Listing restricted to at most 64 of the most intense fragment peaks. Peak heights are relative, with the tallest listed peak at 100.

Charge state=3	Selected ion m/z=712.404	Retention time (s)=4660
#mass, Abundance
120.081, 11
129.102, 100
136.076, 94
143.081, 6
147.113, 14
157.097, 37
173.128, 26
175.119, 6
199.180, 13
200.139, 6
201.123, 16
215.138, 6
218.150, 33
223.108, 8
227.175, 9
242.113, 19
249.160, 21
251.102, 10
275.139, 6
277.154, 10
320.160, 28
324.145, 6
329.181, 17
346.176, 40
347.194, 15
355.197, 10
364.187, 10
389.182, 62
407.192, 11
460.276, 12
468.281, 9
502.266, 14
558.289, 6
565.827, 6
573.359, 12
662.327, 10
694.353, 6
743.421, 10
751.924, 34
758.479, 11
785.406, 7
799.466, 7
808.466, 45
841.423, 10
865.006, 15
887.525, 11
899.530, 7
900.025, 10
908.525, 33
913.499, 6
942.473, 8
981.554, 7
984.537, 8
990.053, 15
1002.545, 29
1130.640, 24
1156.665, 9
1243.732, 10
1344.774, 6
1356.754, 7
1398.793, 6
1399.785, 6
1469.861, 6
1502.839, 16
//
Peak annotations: 147.113 y1, 218.150 y2, 347.194 y3, 460.276 y4, 573.359 y5, 758.479 y7, 887.525 y8, 1002.545 y9, 1130.640 y10, 565.827 y10++, 1243.732 y11, 1344.774 y12, 1502.839 y14, 751.924 y14++, 808.466 y15++, 865.006 y16++, 908.525 y17++, 990.053 y18++, 157.097 b1, 320.160 b2, 407.192 b3, 200.139 y2-H2O, 201.123 y2-NH3, 329.181 y3-H2O, 984.537 y9-H2O, 799.466 y15-H2O++, 389.182 b3-H2O, 502.266 b4-H2O, 129.102 a1, 199.180 int(IL-CO), 215.138 int(TL), 223.108 int(YS-CO), 227.175 int(IL), 251.102 int(YS), 346.176 int(YSI-H2O), 364.187 int(YSI), 136.076 immonium Y
Peptide: (+43.01)-LYSILGTTLKDEGKLLEAK (very high)
Molecular formula: C96H163N23O31
Protein match: WD repeat-containing protein 1 (WDR1, O75083)
Location: 471-489
Protein's organism: Homo sapiens

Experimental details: Biological source: Homo sapiens. Experimental condition: clinical group: histologically normal; time: fetal; material: ovary; extract: basic reversed-phase peptide fractionation; method: basic reversed-phase fractionation, LTQ Orbitrap Elite; fraction: 02. The peptides result from digestion with trypsin. Peptide fragmentation: HCD.